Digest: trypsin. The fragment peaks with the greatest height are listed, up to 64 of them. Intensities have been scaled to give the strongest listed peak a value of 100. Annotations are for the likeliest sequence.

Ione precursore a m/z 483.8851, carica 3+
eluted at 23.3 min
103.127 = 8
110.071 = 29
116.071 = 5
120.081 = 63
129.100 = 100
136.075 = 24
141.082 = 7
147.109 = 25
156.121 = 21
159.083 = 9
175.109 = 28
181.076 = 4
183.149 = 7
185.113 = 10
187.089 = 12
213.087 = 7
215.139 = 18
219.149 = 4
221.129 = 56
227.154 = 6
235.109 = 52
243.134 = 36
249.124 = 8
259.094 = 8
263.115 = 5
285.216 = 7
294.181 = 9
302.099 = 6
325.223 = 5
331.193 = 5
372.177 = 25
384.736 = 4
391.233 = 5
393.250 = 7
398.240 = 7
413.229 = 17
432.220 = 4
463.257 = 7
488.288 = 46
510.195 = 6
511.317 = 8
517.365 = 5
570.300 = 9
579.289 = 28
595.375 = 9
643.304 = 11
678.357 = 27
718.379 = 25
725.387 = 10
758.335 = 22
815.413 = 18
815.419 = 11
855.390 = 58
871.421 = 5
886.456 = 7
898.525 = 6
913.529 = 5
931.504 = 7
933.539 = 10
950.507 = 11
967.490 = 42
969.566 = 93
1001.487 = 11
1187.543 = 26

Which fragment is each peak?
y3 432.220
y4 579.289
y5 678.357
y6 815.413
y7 886.456
y8 1001.487
y10 1187.543
a2 235.109
internal GED 302.099
immonium H 110.071
immonium F 120.081

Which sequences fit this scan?
DFGEDAHVFQER
Confidence: high, 99%

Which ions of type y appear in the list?
y3, y4, y5, y6, y7, y8 and y10.

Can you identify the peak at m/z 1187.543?
The annotation at m/z 1187.543 is y10, which stands for the last 10 residues (GEDAHVFQER), charge 1+.

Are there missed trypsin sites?
None.

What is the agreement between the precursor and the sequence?
+1.0 ppm, based on a calculated m/z of 483.8846.